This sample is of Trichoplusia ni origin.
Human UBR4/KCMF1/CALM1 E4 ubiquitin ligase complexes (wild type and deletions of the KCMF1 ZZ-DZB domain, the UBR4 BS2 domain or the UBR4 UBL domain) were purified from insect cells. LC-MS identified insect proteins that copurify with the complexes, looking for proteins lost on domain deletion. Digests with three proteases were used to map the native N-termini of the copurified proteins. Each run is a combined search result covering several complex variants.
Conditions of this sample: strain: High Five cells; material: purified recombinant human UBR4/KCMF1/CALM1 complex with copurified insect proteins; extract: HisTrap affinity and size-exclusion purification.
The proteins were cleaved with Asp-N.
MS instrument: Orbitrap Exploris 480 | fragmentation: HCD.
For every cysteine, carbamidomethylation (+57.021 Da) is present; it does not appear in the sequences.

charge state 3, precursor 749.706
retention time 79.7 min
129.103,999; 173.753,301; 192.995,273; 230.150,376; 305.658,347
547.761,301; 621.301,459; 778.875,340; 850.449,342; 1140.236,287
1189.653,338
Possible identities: {"DRSYVTKDELYANLTKEMA": 0.60, "another sequence or form": 0.40}
Observed mass: 2246.096 Da
Peak annotations:
129.103,999 <?>; 173.753,301 <?>; 192.995,273 <?>; 230.150,376 <?>; 305.658,347 <?>
547.761,301 <b9 2+>; 621.301,459 <b5>; 778.875,340 <?>; 850.449,342 <b7>; 1140.236,287 <?>
1189.653,338 <?>